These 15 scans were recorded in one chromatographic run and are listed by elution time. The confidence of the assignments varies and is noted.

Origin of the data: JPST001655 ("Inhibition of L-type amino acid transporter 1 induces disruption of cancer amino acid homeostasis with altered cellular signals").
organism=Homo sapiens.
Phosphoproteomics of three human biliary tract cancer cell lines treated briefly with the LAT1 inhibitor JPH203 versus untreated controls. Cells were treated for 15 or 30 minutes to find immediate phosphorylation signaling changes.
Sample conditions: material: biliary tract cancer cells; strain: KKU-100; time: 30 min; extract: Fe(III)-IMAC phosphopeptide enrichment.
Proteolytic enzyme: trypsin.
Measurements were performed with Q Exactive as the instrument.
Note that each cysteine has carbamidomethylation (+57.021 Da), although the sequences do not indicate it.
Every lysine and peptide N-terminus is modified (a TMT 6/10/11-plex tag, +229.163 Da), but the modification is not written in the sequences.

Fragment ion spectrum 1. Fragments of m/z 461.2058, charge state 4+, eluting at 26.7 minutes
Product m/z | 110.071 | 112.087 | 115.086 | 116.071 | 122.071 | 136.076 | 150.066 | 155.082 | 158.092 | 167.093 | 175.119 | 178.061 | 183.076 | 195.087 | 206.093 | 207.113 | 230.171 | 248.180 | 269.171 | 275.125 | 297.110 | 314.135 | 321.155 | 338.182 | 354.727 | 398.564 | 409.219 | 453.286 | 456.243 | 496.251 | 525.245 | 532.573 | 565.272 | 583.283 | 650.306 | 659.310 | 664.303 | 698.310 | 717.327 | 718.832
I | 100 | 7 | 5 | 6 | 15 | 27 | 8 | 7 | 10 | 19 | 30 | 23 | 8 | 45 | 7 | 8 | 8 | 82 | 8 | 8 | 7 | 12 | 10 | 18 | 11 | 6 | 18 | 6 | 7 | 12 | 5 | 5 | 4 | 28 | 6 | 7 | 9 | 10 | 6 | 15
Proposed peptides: {"IGHHS[+79.9663]TSDDSSAYR": 0.40, "IGHHSTS[+79.9663]DDSSAYR": 0.35, "IGHHST[+79.9663]SDDSSAYR": 0.20}
The site of the modification is ambiguous.
Annotation for the leading candidate:
- y1, 175.12
- y2, 338.18
- y3, 409.22
- y4, 496.25
- y5, 583.28
- y6, 698.31
- b3++, 269.17
- y1-NH3, 158.09
- y2-NH3, 321.16
- y5-H2O, 565.27
- int GH-CO, 167.09
- int GH, 195.09
- int HH, 275.13
- H immonium, 110.07
- R-NH3 immonium, 112.09
- Y immonium, 136.08
- intact tag, 230.17

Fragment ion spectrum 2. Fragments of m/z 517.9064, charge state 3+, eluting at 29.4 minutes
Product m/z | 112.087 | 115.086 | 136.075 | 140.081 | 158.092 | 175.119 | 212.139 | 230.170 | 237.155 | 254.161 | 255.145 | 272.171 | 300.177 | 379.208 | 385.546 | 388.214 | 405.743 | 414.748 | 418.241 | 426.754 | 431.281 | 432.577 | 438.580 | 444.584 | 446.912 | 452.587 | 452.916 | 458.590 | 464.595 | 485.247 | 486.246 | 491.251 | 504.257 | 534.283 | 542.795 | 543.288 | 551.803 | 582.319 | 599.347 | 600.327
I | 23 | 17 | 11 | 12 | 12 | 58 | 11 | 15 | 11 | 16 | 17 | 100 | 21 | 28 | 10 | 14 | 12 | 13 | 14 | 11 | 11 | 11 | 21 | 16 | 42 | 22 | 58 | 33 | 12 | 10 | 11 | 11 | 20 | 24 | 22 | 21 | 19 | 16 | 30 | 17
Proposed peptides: {"SRGS[+79.9663]PRYS[+79.9663]PR": 0.95}
Chemical formula: C56[13C]4H101N20[15N]O23P2; Calculated mass: 1550.6959 Da; Cleavages seen: 3 of 9
Annotation:
- y1, 175.12
- y2, 272.17
- b2++, 237.16
- y1-NH3, 158.09
- y2-H2O, 254.16
- y2-NH3, 255.15
- y4-H3PO4, 504.26
- y6-H3PO4++, 379.21
- b4-H3PO4, 599.35
- b4-H3PO4++, 300.18
- b6-H3PO4++, 426.75
- parent-H3PO4+++, 485.25
- R-NH3 immonium, 112.09
- Y immonium, 136.08
- intact tag, 230.17

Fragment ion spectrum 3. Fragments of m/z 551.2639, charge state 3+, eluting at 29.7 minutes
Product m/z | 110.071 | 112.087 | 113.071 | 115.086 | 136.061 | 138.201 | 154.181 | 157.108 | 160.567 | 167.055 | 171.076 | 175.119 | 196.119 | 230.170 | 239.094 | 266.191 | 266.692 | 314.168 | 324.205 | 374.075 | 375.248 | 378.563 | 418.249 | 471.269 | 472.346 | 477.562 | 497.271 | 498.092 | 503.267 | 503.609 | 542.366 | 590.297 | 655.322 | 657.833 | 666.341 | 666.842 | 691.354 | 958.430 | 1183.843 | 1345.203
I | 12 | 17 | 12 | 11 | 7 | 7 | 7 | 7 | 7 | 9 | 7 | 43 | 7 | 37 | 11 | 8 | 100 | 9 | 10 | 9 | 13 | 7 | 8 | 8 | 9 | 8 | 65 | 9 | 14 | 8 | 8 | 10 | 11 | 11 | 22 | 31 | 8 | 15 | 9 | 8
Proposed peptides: {"SEGSM[+15.9949]S[+79.9663]TDKR": 0.55, "SEGSM[+15.9949]ST[+79.9663]DKR": 0.40}
The site of the modification is ambiguous.
Annotation for the leading candidate:
- y1, 175.12
- y2++, 266.69
- y3++, 324.21
- b3, 503.27
- b4, 590.30
- y1-H2O, 157.11
- a2, 418.25
- R-NH3 immonium, 112.09
- intact tag, 230.17

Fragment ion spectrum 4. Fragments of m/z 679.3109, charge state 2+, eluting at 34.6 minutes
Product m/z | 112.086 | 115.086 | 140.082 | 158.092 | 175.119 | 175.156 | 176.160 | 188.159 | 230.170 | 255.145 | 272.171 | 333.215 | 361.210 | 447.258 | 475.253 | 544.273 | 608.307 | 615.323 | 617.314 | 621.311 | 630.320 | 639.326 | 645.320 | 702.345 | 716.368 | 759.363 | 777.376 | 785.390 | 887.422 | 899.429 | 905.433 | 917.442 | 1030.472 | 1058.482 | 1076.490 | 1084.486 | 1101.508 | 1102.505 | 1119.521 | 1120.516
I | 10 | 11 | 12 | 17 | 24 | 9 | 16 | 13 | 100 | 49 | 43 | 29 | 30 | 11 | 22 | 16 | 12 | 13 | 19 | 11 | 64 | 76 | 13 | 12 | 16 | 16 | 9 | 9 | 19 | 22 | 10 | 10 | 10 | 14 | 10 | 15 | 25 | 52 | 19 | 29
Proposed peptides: {"MNS[+79.9663]TGGQTPR": 0.95}
Chemical formula: C48[13C]4H90N16[15N]O21PS; Calculated mass: 1356.6060 Da; Cleavages seen: 6 of 9
Annotation:
- y1, 175.12
- y2, 272.17
- y6, 615.32
- y7, 716.37
- b1, 361.21
- b2, 475.25
- y1-NH3, 158.09
- y2-NH3, 255.15
- y8-H3PO4, 785.39
- y9-H3PO4, 899.43
- b3-H3PO4, 544.27
- b4-H3PO4, 645.32
- b5-H3PO4, 702.35
- b6-H3PO4, 759.36
- b7-H3PO4, 887.42
- a1, 333.22
- a2, 447.26
- parent-H3PO4++, 630.32
- R-NH3 immonium, 112.09
- intact tag, 230.17

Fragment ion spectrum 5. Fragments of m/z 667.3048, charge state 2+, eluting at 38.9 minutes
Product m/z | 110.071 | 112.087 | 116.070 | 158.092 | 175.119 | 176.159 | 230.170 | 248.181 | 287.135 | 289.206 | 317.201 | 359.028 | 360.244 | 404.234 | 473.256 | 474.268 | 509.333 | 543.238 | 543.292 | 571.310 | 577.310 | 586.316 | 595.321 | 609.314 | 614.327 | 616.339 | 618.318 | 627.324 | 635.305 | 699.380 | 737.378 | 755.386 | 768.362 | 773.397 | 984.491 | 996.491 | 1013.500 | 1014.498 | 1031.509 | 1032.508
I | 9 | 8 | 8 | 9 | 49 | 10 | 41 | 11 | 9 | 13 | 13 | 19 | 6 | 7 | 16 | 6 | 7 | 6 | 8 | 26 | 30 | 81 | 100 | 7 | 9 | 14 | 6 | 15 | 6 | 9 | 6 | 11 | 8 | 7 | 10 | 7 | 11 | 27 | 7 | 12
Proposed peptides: {"SSS[+79.9663]M[+15.9949]AAGLER": 0.95}
Chemical formula: C47[13C]4H90N14[15N]O22PS; Calculated mass: 1332.5948 Da; Cleavages seen: 5 of 9
Annotation:
- y1, 175.12
- y4, 474.27
- y6, 616.34
- b1, 317.20
- b2, 404.23
- y1-NH3, 158.09
- y2-NH3, 287.14
- y7-CH4SO, 699.38
- b3-H3PO4, 473.26
- a1, 289.21
- a3, 543.24
- parent-H3PO4++, 618.32
- parent-CH4SO++, 635.31
- R-NH3 immonium, 112.09
- intact tag, 230.17

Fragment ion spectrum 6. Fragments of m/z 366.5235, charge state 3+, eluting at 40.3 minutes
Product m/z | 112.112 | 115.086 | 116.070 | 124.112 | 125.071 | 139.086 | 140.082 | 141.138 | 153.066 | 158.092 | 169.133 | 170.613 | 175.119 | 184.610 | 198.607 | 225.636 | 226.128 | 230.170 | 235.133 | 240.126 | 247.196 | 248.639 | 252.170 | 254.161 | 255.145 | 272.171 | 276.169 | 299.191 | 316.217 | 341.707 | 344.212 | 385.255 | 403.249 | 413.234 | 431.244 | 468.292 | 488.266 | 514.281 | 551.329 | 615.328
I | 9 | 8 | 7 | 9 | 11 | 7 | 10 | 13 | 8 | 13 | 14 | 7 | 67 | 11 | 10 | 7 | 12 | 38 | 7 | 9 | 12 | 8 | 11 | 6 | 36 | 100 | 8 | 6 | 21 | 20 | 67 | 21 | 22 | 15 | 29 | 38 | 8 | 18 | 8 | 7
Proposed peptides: {"NSTT[+79.9663]LPR": 0.85, "NST[+79.9663]TLPR": 0.10}
The site of the modification is ambiguous.
Chemical formula: C40[13C]4H78N12[15N]O17P; Calculated mass: 1096.5481 Da; Cleavages seen: 5 of 6
Annotation for the leading candidate:
- y1, 175.12
- y2, 272.17
- y3, 385.26
- b1, 344.21
- b2, 431.24
- y1-NH3, 158.09
- y2-H2O, 254.16
- y2-NH3, 255.15
- y4-H3PO4, 468.29
- b2-H2O, 413.23
- b3-H2O, 514.28
- b4-H3PO4, 615.33
- a1, 316.22
- a2, 403.25
- intact tag, 230.17

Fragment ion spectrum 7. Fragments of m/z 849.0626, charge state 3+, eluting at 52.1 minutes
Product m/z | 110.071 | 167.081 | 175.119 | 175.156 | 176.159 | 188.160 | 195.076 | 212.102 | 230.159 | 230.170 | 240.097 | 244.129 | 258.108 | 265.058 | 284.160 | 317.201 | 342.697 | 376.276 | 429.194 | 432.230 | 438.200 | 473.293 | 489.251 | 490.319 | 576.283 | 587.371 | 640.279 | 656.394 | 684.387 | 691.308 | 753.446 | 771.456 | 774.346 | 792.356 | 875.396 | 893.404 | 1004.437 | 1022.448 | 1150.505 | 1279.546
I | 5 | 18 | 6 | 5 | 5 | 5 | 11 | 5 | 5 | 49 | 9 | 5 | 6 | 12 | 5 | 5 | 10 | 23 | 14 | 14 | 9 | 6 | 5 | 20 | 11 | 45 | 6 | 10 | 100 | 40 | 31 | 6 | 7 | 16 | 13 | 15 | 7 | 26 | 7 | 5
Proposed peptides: {"SDGSDTTEQESTNLPS[+79.9663]PNK": 0.80, "SDGSDTTEQES[+79.9663]TNLPSPNK": 0.10, "SDGSDTTEQEST[+79.9663]NLPSPNK": 0.10}
The site of the modification is ambiguous.
Annotation for the leading candidate:
- y1, 376.28
- y2, 490.32
- y3, 587.37
- b1, 317.20
- b2, 432.23
- b3, 489.25
- b4, 576.28
- b5, 691.31
- b6, 792.36
- b7, 893.40
- b8, 1022.45
- b9, 1150.51
- b10, 1279.55
- y2-NH3, 473.29
- y4-H3PO4, 656.39
- y5-H3PO4, 753.45
- b6-H2O, 774.35
- b7-H2O, 875.40
- b8-H2O, 1004.44
- int PN, 212.10
- int EQ-H2O, 240.10
- int EQ, 258.11
- int PS[+79.9663], 265.06
- intact tag, 230.17

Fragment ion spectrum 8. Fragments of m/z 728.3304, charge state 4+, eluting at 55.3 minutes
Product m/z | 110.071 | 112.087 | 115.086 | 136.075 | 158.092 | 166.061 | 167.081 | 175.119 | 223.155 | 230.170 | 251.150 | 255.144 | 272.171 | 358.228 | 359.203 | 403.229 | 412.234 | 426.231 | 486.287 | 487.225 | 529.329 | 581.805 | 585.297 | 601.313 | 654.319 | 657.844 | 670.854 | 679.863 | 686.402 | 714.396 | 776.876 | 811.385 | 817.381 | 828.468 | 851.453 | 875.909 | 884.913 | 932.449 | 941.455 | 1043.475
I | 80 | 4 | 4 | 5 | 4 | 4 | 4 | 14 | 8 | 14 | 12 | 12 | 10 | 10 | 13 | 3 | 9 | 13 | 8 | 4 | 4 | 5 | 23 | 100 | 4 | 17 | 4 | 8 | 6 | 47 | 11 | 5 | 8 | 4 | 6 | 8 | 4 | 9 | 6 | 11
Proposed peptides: {"QQDLHLES[+79.9663]PQRQPEYS[+79.9663]PESPR": 0.99}
Chemical formula: C115[13C]4H187N34[15N]O46P2; Calculated mass: 2909.2949 Da; Cleavages seen: 9 of 20
Annotation:
- y1, 175.12
- y2, 272.17
- y3, 359.20
- y5, 585.30
- b1, 358.23
- b2, 486.29
- b3, 601.31
- b4, 714.40
- b5, 851.45
- b5++, 426.23
- y1-NH3, 158.09
- y2-NH3, 255.14
- y6-H3PO4, 654.32
- y7-H3PO4, 817.38
- y9-H3PO4, 1043.48
- y13-H3PO4++, 776.88
- b8-H3PO4++, 581.81
- a4, 686.40
- int LH-CO, 223.16
- int LH, 251.15
- H immonium, 110.07
- R-NH3 immonium, 112.09
- Y immonium, 136.08
- intact tag, 230.17

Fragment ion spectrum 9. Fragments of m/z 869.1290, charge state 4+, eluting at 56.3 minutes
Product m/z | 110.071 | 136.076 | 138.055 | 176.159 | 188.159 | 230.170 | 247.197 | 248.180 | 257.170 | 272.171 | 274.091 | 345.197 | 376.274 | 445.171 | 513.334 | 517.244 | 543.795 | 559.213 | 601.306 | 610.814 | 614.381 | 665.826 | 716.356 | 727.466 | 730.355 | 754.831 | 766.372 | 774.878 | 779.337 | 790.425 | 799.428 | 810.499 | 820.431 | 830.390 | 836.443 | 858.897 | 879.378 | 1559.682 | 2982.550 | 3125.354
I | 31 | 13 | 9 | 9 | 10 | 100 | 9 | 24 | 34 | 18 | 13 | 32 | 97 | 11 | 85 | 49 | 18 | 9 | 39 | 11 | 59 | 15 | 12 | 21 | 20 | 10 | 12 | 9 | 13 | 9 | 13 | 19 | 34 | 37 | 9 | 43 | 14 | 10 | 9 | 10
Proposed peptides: {"DGDEKT[+79.9663]DEEAEGPYS[+79.9663]DNEM[+15.9949]LTHK": 0.70, "DGDEKT[+79.9663]DEEAEGPY[+79.9663]SDNEM[+15.9949]LTHK": 0.25}
The site of the modification is ambiguous.
Annotation for the leading candidate:
- y1, 376.27
- y2, 513.33
- y2++, 257.17
- y3, 614.38
- y4, 727.47
- b1, 345.20
- b3, 517.24
- b9++, 779.34
- b11++, 879.38
- y5-CH4SO, 810.50
- b6-H3PO4++, 543.80
- b7-H3PO4++, 601.31
- b8-H3PO4++, 665.83
- b9-H3PO4++, 730.36
- b11-H3PO4++, 830.39
- b12-H3PO4++, 858.90
- H immonium, 110.07
- Y immonium, 136.08
- intact tag, 230.17

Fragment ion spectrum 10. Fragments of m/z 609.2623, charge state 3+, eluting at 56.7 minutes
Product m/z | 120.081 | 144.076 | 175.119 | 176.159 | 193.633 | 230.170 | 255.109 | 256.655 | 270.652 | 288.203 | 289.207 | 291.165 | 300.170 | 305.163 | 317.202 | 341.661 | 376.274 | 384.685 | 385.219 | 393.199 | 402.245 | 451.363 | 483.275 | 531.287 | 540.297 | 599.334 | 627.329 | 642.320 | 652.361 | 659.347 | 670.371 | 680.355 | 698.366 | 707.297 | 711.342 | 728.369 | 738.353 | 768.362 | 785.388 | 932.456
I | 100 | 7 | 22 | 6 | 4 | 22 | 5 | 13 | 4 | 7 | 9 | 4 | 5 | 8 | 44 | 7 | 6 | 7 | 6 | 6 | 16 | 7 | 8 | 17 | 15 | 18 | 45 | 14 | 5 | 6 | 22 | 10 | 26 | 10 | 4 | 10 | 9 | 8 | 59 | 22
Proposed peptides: {"SPS[+79.9663]GSAFGS[+79.9663]QENLR": 0.95}
Chemical formula: C67[13C]4H115N20[15N]O31P2; Calculated mass: 1824.7648 Da; Cleavages seen: 6 of 13
Annotation:
- y1, 175.12
- y2, 288.20
- y3, 402.25
- y4, 531.29
- y5, 659.35
- b1, 317.20
- y3-NH3, 385.22
- y5-NH3, 642.32
- y6-H3PO4, 728.37
- y7-H3PO4, 785.39
- y7-H3PO4++, 393.20
- y8-H3PO4, 932.46
- b3-H3PO4, 483.28
- b4-H3PO4, 540.30
- b5-H3PO4, 627.33
- b5-H2O, 707.30
- b6-H3PO4, 698.37
- a1, 289.21
- F immonium, 120.08
- intact tag, 230.17

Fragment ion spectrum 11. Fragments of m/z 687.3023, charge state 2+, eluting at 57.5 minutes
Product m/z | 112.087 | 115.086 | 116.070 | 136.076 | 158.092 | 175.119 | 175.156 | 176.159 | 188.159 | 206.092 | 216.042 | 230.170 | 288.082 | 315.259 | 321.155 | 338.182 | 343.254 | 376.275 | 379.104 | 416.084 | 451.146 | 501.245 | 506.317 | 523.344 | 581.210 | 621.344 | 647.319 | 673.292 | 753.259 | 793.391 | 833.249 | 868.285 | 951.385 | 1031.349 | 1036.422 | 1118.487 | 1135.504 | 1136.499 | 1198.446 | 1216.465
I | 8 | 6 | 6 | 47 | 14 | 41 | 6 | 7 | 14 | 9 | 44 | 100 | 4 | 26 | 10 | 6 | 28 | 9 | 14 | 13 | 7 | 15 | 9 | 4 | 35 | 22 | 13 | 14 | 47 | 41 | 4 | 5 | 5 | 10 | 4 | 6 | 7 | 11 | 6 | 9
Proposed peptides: {"IYET[+79.9663]T[+79.9663]TTR": 0.20, "IYET[+79.9663]TTT[+79.9663]R": 0.20, "IYETT[+79.9663]TT[+79.9663]R": 0.15, "IYETT[+79.9663]T[+79.9663]TR": 0.10}
The site of the modification is ambiguous.
Annotation for the leading candidate:
- y1, 175.12
- y6, 868.29
- y7, 1031.35
- b1, 343.25
- b2, 506.32
- y1-NH3, 158.09
- a1, 315.26
- R-NH3 immonium, 112.09
- Y immonium, 136.08
- intact tag, 230.17

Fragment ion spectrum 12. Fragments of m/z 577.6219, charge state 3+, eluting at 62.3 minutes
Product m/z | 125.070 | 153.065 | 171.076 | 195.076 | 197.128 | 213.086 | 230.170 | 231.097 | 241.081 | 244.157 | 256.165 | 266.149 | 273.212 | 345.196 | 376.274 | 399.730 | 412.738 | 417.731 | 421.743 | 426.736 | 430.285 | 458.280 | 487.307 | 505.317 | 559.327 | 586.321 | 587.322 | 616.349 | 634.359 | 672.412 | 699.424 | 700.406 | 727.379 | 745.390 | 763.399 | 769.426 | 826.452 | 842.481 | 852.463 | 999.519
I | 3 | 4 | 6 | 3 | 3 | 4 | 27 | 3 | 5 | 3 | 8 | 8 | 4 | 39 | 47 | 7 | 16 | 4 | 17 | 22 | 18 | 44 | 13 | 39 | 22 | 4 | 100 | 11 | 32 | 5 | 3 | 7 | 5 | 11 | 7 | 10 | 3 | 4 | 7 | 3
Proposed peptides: {"DIEIS[+79.9663]TEEEK": 0.85, "DIEIST[+79.9663]EEEK": 0.10}
The site of the modification is ambiguous.
Chemical formula: C65[13C]8H122N13[15N]2O30P; Calculated mass: 1729.8429 Da; Cleavages seen: 8 of 9
Annotation for the leading candidate:
- y1, 376.27
- y2, 505.32
- y3, 634.36
- y4, 763.40
- b1, 345.20
- b2, 458.28
- b3, 587.32
- b4, 700.41
- y2-H2O, 487.31
- y2-H2O++, 244.16
- y3-H2O, 616.35
- y4-H2O, 745.39
- b5-H3PO4, 769.43
- b7-H3PO4, 999.52
- a2, 430.29
- a3, 559.33
- a4, 672.41
- int TE-H2O, 213.09
- int TE, 231.10
- intact tag, 230.17

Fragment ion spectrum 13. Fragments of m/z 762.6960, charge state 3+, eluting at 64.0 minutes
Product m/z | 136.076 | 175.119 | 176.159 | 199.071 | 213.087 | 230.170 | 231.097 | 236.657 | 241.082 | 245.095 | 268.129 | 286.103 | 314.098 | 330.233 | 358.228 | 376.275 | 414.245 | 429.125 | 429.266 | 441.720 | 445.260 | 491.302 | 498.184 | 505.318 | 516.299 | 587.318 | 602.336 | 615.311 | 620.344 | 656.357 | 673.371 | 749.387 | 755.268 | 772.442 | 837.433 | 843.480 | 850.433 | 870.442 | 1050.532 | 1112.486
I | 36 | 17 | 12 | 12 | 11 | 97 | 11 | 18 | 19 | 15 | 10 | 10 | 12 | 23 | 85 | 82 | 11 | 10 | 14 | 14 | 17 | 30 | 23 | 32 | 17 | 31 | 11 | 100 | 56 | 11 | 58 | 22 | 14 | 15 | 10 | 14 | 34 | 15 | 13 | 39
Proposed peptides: {"QPCPS[+79.9663]ESDIITEEDK": 0.55, "QPCPSES[+79.9663]DIITEEDK": 0.40}
The site of the modification is ambiguous.
Annotation for the leading candidate:
- y1, 376.28
- y2, 491.30
- y3, 620.34
- y4, 749.39
- y5, 850.43
- b1, 358.23
- b3, 615.31
- y3-H2O, 602.34
- b8-H3PO4, 1112.49
- a1, 330.23
- a3, 587.32
- int TE-H2O, 213.09
- int TE, 231.10
- intact tag, 230.17

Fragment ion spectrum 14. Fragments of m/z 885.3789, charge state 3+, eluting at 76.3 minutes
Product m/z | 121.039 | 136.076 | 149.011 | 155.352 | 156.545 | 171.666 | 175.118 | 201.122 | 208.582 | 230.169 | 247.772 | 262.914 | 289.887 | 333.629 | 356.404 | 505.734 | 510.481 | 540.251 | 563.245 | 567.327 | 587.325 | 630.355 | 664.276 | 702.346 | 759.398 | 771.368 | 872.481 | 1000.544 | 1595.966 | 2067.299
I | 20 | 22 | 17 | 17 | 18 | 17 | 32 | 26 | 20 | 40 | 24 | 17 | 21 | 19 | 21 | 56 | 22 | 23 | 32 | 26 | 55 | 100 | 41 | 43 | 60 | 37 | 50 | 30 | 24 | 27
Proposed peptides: {"ELDDS[+79.9663]SS[+79.9663]ESSDLQLEGPSTLR": 0.10, "ELDDS[+79.9663]SSES[+79.9663]SDLQLEGPSTLR": 0.10, "ELDDS[+79.9663]SSESS[+79.9663]DLQLEGPSTLR": 0.10, "ELDDSS[+79.9663]S[+79.9663]ESSDLQLEGPSTLR": 0.10}
The site of the modification is ambiguous.
Annotation for the leading candidate:
- y1, 175.12
- y6, 630.36
- y7, 759.40
- y8, 872.48
- y9, 1000.54
- b3, 587.33
- b4, 702.35
- b5-H3PO4, 771.37
- intact tag, 230.17

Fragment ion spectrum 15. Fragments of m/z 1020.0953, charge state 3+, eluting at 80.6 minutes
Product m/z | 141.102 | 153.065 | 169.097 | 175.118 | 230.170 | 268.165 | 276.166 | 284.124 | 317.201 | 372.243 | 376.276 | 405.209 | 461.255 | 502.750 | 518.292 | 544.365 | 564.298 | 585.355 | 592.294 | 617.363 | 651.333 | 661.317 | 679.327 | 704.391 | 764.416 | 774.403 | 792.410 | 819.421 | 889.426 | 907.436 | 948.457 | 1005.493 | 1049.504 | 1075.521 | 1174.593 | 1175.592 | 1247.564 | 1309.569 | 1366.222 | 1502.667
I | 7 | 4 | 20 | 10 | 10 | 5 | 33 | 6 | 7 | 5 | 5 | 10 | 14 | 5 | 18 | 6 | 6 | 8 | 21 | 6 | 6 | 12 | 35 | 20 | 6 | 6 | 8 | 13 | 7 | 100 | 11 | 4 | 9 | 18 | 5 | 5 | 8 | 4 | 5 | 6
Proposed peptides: {"SGSMSLDPAVADGS[+79.9663]ES[+79.9663]ETEDSVLETR": 0.95, "SGSMSLDPAVADGS[+79.9663]ESET[+79.9663]EDSVLETR": 0.05}
The site of the modification is ambiguous.
Chemical formula: C114[13C]4H195N30[15N]O57P2S; Calculated mass: 3057.2614 Da; Cleavages seen: 17 of 25
Annotation for the leading candidate:
- y1, 175.12
- y2, 276.17
- y3, 405.21
- y4, 518.29
- y5, 617.36
- y6, 704.39
- y7, 819.42
- y8, 948.46
- y9, 1049.50
- b1, 317.20
- b3, 461.26
- b4, 592.29
- b5, 679.33
- b6, 792.41
- b7, 907.44
- b9, 1075.52
- b10, 1174.59
- y11-H3PO4, 1247.56
- b5-H2O, 661.32
- b6-H2O, 774.40
- b7-H2O, 889.43
- a4, 564.30
- a5, 651.33
- a6, 764.42
- int PA-CO, 141.10
- int PA, 169.10
- int PAV, 268.17
- int DPA, 284.12
- intact tag, 230.17
- b10 isotope, 1175.59